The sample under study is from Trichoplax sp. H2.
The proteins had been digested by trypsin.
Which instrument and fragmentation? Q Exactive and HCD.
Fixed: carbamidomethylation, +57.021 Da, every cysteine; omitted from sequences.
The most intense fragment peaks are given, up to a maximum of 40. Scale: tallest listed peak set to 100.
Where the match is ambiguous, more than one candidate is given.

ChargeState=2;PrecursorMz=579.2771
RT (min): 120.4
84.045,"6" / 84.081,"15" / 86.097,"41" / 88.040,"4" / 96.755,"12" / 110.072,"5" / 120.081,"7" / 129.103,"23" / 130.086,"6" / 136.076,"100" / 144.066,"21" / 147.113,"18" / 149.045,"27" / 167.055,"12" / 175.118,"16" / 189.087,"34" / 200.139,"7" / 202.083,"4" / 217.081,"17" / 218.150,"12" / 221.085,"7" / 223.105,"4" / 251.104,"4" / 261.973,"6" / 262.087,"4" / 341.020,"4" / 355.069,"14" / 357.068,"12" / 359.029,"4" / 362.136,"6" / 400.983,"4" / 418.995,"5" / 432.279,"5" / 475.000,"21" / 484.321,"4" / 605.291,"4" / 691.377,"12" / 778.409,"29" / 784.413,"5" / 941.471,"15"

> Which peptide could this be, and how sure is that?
{"DTYSCVTLAK": 0.99}

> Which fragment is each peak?
147.113 = y1, 218.150 = y2, 432.279 = y4, 691.377 = y6, 778.409 = y7, 941.471 = y8, 217.081 = b2, 129.103 = y1-H2O, 130.086 = y1-NH3, 200.139 = y2-H2O, 362.136 = b3-H2O, 88.040 = a1, 189.087 = a2, 84.081 = immonium K-NH3, 86.097 = immonium L/I, 136.076 = immonium Y

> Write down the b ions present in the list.
b2.

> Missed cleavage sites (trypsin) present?
None.

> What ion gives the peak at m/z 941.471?
Assignment for m/z 941.471: y8, i.e. the last 8 residues (YSCVTLAK), charge 1+.